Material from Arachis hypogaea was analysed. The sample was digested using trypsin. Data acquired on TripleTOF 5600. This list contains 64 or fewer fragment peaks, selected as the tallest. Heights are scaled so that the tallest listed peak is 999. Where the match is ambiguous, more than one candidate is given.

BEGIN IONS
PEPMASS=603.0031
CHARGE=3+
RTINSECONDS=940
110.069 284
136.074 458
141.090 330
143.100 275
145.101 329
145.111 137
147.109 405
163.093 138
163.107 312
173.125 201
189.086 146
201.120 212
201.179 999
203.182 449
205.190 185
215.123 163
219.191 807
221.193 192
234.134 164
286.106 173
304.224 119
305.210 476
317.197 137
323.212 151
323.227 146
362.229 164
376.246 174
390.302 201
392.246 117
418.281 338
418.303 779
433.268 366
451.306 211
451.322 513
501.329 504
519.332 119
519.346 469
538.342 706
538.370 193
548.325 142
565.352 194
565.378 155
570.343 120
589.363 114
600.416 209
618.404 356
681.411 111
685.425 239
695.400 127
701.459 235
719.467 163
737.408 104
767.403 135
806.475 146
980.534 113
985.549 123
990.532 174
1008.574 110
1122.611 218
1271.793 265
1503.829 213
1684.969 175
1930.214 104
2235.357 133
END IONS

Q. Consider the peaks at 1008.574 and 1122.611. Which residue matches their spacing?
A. The gap comes to 114.037. The residue that fits is asparagine (N), residue mass 114.043.

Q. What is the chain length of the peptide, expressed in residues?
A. Number of residues: 11.

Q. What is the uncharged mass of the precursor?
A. Take the m/z, subtract 1.00728, multiply what remains by 3, and you get 1805.987 Da.

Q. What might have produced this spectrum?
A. (+304.21)-ITVTSDSNFSK(+304.21)
Estimated confidence: near certain

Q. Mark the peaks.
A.
451.322: y1+
538.342: y2+
685.425: y3+
418.303: b1+
519.346: b2+
618.404: b3+
719.467: b4+
1008.574: b7+
1122.611: b8+
501.329: b2-H2O+
600.416: b3-H2O+
701.459: b4-H2O+
990.532: b7-H2O+
390.302: a1+

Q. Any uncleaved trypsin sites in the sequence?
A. Zero.

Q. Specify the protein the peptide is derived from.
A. 60S ribosomal protein (Ahy_A06g027370, A0A444YJU5), residues 66 to 76.

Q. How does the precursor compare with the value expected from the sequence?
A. Error -6.1 ppm vs. calculated m/z 603.0068.